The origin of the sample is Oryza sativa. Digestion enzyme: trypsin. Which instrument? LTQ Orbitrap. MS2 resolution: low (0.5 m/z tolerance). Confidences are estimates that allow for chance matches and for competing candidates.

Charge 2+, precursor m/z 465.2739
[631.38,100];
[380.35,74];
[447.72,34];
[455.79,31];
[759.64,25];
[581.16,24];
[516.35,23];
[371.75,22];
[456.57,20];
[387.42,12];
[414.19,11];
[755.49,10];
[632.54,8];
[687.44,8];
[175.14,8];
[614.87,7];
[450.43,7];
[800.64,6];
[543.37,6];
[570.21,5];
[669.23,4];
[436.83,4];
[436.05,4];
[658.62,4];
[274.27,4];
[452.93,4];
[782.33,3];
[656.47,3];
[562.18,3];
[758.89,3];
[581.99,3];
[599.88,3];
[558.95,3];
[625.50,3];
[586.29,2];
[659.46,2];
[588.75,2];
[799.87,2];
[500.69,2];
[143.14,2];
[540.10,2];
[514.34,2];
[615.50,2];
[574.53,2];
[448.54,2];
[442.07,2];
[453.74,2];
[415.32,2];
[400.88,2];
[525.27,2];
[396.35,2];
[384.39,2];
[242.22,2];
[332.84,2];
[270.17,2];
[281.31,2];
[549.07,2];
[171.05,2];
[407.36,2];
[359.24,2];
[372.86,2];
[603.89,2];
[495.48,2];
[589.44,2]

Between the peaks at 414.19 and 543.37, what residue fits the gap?
The separation is 129.18, consistent with glutamate (E) at residue mass 129.04.

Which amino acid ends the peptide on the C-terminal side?
Arginine, R.

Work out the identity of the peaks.
- y1 +R, 175.14
- y2 +V, 274.27
- y3 +L, 387.42
- y4 +E, 516.35
- y5 +D, 631.38
- y6 +K, 759.64
- y6^2, 380.35
- y7^2 +L, 436.83
- b4, 414.19
- b5 +E, 543.37
- b6 +L, 656.47
- b7 +V, 755.49
- a2, 143.14
- parent-H2O^2, 455.79
- b4 isotope, 415.32
- y5 isotope, 632.54

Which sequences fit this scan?
1) GLKDELVR	very high

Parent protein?
SAP domain-containing protein (OsJ_11077, B9F8R0), residues 114 to 121; the same sequence is also encoded elsewhere (other genes: 1).

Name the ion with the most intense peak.
At m/z 631.38 the ion is y5, which denotes the last 5 residues (DELVR), charge 1+.

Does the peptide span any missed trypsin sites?
The missed-cleavage count is 1, with no cut after K3.

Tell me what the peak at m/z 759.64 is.
You are looking at y6 at m/z 759.64, which corresponds to the last 6 residues (KDELVR), charge 1+.